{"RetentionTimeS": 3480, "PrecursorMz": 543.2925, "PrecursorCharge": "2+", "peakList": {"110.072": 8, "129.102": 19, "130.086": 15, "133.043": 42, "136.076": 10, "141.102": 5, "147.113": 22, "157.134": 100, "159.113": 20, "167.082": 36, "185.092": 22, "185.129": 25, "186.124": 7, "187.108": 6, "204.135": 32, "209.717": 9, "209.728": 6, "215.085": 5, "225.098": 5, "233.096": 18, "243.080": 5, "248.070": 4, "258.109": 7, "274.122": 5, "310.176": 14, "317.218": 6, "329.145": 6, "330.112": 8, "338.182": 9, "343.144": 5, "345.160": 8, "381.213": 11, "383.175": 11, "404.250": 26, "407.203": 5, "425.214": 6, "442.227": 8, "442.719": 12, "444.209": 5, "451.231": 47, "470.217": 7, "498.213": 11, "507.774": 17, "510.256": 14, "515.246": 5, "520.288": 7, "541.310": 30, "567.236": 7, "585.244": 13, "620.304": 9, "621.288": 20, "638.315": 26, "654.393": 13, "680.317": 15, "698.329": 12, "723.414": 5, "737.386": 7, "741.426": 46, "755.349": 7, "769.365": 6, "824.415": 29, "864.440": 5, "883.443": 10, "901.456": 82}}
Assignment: ALC(cam)SLHSIGK (prob. 99%)
Mods: carbamidomethylation on C3; Calculated monoisotopic mass: 1084.5699 Da; Precursor error: +0.5 ppm; Share of listed intensity explained: 62%; Bond coverage: 9 of 9; Protein: Macrophage migration inhibitory factor (MIF, P14174); Residues: 58-67; Organism: Homo sapiens; Measured neutral mass: 1084.570 Da; Residues the ladder does not order: none
Annotated peaks: 110.072: imm(H), 129.102: y1-H2O, 130.086: y1-NH3, 133.043: imm(C(cam)), 147.113: y1, 157.134: a2, 185.129: b2, 186.124: y2-H2O, 187.108: y2-NH3, 204.135: y2, 225.098: int HS, 248.070: int C(cam)S, 274.122: int LC(cam), 317.218: y3, 338.182: int SLH, 345.160: b3, 404.250: y4, 425.214: int SLHS, 442.227: y8-H2O++, 442.719: y8-NH3++, 451.231: y8++, 498.213: int C(cam)SLH, 507.774: y9++, 541.310: y5, 654.393: y6, 723.414: y7-H2O, 741.426: y7, 769.365: b7, 864.440: b8-H2O, 883.443: y8-H2O, 901.456: y8
Probable second peptide in the scan: EMSVQEAYK [z=2] - 310.176: y2, 381.213: y3, 510.256: y4, 638.315: y5, 737.386: y6, 824.415: y7

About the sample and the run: Source species: Homo sapiens. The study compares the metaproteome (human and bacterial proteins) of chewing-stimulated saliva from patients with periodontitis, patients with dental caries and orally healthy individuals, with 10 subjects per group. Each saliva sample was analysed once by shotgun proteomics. Recorded for this sample: material: stimulated saliva; extract: LysC and trypsin digest; method: nano-LC C18 reversed phase, Q Exactive HF, top12 DDA HCD. MS2 fragmentation method: HCD.